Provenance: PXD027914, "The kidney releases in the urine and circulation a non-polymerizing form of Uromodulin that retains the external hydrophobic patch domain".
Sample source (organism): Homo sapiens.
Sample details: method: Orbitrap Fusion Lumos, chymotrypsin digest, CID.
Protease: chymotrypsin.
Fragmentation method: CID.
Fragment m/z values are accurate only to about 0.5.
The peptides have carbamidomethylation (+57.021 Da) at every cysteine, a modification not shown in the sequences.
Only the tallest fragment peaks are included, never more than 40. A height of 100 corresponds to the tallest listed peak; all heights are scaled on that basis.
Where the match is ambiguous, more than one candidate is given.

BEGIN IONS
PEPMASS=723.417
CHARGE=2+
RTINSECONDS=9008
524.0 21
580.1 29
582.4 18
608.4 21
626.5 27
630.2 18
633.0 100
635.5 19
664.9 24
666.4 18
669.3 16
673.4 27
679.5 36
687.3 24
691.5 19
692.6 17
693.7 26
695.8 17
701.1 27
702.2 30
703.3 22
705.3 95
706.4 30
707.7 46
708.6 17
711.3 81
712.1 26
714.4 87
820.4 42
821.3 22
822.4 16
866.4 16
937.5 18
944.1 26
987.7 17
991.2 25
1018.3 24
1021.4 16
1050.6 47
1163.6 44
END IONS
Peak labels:
- y7, 820.4
- y9 +SN, 1021.4
- b6, 626.5
- b9 +PVD, 937.5
- b10 +I, 1050.6
- b11 +L, 1163.6
- b6-H2O, 608.4
- prec-H2O^2, 714.4
- y7 isotope, 821.3
Top hit: IIVVSNPVDILTY (85%); alternatively ILVVSNPVDILTY (15%)
Formula: C68H112N14O20
Measured neutral mass: 1444.819 Da
Termini: one end was not made by the enzyme
Order not fixed by the main ion series: I1-V4, S5-N6, P7-D9, T12-Y13